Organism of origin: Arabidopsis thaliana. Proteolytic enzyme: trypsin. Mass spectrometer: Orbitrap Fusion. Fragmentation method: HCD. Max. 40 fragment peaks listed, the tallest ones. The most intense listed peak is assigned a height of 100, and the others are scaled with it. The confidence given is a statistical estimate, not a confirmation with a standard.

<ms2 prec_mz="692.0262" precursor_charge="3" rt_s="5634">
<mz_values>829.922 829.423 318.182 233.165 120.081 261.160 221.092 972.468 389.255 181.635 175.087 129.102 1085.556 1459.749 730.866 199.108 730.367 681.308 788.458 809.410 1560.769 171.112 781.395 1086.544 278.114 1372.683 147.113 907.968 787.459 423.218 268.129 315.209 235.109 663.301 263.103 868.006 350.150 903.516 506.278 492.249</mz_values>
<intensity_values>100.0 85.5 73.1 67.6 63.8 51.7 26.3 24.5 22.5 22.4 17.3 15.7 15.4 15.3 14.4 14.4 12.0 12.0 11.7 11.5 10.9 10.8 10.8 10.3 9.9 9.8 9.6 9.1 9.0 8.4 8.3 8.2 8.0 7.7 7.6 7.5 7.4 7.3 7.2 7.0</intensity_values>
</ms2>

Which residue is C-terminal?
It is lysine (K).

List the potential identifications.
FLGVPTSSSLLYKEEFEK [secure]

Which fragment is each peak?
* 120.081 = imm(F)
* 129.102 = y1-H2O
* 147.113 = y1
* 171.112 = int(LG)
* 199.108 = int(PT)
* 233.165 = a2
* 261.160 = b2
* 268.129 = y4-NH3++
* 318.182 = b3
* 423.218 = y3
* 663.301 = y5-H2O
* 681.308 = y5
* 730.367 = y12++
* 730.866 = y12++ isotope
* 809.410 = y6
* 829.423 = y14++
* 829.922 = y14++ isotope
* 972.468 = y7
* 1085.556 = y8
* 1372.683 = y11
* 1459.749 = y12
* 1560.769 = y13

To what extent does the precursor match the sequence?
The computed m/z is 692.0296; the error is therefore -4.9 ppm.

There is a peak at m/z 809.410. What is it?
Ion: y6. m/z: 809.410. Corresponds to the last 6 residues (KEEFEK), charge 1+.